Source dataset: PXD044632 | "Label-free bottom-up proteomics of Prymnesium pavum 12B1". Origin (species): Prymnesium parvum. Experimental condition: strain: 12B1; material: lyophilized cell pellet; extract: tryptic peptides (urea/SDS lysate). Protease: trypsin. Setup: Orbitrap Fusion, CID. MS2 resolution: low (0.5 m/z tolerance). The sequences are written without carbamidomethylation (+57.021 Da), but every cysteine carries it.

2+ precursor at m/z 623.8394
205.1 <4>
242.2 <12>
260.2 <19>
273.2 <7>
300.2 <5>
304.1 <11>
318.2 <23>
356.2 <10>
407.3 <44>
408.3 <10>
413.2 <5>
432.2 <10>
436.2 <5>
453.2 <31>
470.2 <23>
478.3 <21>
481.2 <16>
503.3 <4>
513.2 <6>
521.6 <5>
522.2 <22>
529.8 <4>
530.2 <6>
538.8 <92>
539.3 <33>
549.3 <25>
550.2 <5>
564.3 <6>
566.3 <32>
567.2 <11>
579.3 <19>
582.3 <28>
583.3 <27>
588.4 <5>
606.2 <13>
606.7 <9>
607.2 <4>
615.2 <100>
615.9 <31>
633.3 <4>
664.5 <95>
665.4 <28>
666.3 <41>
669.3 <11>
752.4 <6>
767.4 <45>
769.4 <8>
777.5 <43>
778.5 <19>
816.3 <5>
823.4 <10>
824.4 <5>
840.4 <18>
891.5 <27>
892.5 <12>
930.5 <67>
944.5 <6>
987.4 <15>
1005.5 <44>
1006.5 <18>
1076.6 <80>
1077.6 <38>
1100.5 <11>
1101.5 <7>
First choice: AVANNIDAAFLK (prob. 99%)
Modifications: none
Formula: C56H91N15O17
Calculated mass: 1245.6717 Da
Error: -6.0 ppm
Intensity explained: 68%
Bonds covered: 11 of 11
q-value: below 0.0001
Organism: Prymnesium parvum
Measured neutral mass: 1245.664 Da
Peak identities:
mz,ion
615.2,p-H2O^2+
664.5,y6
538.8,y10^2+
1076.6,y10
1005.5,y9
407.3,y3
777.5,y7
1077.6,y10 M+1
566.3,b6-NH3
453.2,b5-NH3
665.4,y6 M+1
891.5,y8
549.3,y5
470.2,b5
478.3,y4
778.5,y7 M+1
260.2,y2
579.3,y11-H2O^2+
1006.5,y9 M+1
840.4,b9
987.4,b10
242.2,b3 or y2-H2O
892.5,y8 M+1
567.2,b6-NH3 M+1
1100.5,b11
408.3,y3 M+1
823.4,b9-NH3
356.2,b4
769.4,b8
1101.5,b11 M+1
752.4,b8-NH3
588.4,y11^2+
550.2,y5 M+1
824.4,b9-NH3 M+1
503.3,y9^2+
529.8,y10-H2O^2+